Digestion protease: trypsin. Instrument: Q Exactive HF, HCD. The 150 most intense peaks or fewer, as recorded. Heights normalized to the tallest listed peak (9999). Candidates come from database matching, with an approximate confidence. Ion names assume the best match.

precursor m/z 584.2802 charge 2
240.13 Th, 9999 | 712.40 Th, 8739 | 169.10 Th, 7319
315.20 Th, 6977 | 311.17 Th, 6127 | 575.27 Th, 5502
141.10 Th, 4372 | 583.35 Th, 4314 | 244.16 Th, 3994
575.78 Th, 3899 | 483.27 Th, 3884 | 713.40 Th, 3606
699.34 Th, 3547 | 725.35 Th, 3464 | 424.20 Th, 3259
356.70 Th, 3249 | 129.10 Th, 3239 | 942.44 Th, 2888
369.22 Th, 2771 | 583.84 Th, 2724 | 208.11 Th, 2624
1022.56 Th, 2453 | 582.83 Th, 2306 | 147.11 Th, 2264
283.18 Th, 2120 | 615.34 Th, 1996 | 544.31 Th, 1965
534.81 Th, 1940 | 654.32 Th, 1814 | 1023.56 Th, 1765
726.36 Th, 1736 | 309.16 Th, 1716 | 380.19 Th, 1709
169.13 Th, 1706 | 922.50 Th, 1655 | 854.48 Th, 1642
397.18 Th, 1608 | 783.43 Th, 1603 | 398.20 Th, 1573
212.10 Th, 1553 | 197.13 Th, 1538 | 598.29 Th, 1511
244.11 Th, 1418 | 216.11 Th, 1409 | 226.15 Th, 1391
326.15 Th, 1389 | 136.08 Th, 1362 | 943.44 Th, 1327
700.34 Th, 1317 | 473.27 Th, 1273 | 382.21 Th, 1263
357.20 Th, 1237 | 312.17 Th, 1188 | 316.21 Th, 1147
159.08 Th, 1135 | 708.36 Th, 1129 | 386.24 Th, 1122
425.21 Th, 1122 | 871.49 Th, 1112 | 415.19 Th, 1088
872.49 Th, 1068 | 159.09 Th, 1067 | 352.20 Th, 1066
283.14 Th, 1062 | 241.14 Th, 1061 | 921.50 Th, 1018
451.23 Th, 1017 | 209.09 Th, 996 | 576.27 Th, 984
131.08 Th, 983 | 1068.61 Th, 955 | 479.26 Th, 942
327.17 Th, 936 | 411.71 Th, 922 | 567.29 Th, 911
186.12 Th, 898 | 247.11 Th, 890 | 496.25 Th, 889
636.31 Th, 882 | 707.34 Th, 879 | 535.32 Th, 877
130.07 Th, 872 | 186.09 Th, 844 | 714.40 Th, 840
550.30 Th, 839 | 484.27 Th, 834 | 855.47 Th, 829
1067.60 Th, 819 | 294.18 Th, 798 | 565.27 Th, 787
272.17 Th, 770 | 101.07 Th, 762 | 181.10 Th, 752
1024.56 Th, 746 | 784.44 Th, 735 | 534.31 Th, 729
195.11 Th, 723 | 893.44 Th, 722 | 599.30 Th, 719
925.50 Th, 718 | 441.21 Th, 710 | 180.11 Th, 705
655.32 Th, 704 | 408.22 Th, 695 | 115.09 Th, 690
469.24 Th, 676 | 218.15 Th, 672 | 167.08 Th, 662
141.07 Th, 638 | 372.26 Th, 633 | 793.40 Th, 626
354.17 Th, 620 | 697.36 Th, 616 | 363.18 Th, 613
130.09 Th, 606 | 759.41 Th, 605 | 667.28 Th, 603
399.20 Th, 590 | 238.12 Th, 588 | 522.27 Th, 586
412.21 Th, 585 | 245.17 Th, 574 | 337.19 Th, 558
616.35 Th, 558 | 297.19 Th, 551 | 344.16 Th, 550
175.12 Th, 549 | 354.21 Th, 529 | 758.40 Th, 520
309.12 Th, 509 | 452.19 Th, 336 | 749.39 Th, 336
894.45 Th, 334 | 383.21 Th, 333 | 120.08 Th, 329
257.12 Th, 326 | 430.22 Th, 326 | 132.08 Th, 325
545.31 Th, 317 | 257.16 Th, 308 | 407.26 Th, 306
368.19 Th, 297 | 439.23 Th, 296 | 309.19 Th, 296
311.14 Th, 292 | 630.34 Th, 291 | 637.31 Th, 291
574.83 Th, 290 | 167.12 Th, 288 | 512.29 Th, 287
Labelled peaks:
y1 +R	175.12
y2 +P	272.17
y3 +P	369.22
y4 +N	483.27
y5 +D	598.29
y6 +T	699.34
y8 +GW	942.44
b3 +QPG	283.14
y3-NH3	352.20
b2-H2O	208.11
b2-NH3	209.09
b4-NH3	452.19
b6-H2O	667.28
a1	101.07
parent-H2O++	575.27
W immonium	159.09
y4 13C	484.27
parent-H2O++ 13C	575.78
parent-H2O++ 13C2	576.27
y5 13C	599.30
y6 13C	700.34
y8 13C	943.44
Call: QPGWTDNPPR (0.99)
Elemental formula: C51H74N16O16
Calculated monoisotopic mass: 1166.5469 Da
Error: -0.9 ppm
Explained intensity: 18%
Backbone bonds with an ion: 8 of 9
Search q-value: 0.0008